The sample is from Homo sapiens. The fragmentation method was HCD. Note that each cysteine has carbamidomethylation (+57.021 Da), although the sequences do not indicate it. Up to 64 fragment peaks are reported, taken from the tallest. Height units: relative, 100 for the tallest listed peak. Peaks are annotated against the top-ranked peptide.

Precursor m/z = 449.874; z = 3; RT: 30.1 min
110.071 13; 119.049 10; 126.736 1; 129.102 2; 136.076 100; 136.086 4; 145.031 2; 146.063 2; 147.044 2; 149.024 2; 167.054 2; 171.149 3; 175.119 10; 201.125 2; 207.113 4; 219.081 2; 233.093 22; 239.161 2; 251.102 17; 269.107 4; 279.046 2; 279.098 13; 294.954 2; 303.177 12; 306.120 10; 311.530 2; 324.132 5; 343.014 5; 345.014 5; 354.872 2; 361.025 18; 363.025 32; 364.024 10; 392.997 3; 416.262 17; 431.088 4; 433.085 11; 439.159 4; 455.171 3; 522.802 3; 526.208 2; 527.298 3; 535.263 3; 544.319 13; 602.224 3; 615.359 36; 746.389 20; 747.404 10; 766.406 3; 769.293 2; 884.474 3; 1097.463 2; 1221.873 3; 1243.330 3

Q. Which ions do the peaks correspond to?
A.
175.119 y1
303.177 y2
416.262 y3
544.319 y4
615.359 y5
535.263 y9^2
279.098 b2
602.224 b5
527.298 y4-17
251.102 a2
269.107 internal HM
324.132 internal ADH
439.159 internal DADH
455.171 internal ADHM
110.071 immonium H
136.076 immonium Y

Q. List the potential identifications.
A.
  YDADHMAQLQR (99%)

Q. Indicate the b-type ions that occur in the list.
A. b2 and b5.

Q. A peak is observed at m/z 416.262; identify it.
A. m/z 416.262 corresponds to y3, i.e. the last 3 residues (LQR), charge 1+.

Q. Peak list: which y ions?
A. y1, y2, y3, y4, y5 and y9.